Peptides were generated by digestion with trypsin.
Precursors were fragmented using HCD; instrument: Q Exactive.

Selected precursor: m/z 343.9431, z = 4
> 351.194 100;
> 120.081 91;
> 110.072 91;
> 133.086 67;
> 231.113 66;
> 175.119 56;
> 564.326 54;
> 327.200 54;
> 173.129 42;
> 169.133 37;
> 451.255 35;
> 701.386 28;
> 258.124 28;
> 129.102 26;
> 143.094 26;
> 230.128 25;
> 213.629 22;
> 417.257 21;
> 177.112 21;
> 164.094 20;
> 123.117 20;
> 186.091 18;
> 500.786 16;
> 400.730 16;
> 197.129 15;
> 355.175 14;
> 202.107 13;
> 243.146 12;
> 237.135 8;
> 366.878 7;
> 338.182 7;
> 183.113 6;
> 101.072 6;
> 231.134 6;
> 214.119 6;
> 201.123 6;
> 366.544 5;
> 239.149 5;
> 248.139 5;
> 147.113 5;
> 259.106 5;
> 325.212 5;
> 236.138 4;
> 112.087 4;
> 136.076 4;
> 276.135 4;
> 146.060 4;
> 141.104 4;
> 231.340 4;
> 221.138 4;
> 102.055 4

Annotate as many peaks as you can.
  175.119 y1+ +R
  417.257 y3+ +NK
  564.326 y4+ +F
  701.386 y5+ +H
  351.194 y5++
  400.730 y6++ +V
  451.255 y7++ +T
  500.786 y8++ +V
  366.544 y9+++ +P
  276.135 b2+ +QF
  258.124 b2-H2O+
  259.106 b2-NH3+
  355.175 b3-H2O+
  101.072 a1+
  248.139 a2+
  169.133 int PV-CO
  173.129 int VT-CO
  183.113 int VT-H2O
  197.129 int PV
  201.123 int VT
  237.135 int VH
  243.146 int NK
  338.182 int TVH
  110.072 imm(H)
  112.087 imm(R-NH3)
  120.081 imm(F)
  366.878 y9+++ isotope

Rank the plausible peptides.
QFPVTVHFNKR 0.99

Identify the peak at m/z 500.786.
The signal at m/z 500.786 corresponds to y8++, namely the last 8 residues (VTVHFNKR), charge 2+.

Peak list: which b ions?
b2.

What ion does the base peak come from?
Identity of m/z 351.194: y5++ - the last 5 residues (HFNKR), charge 2+.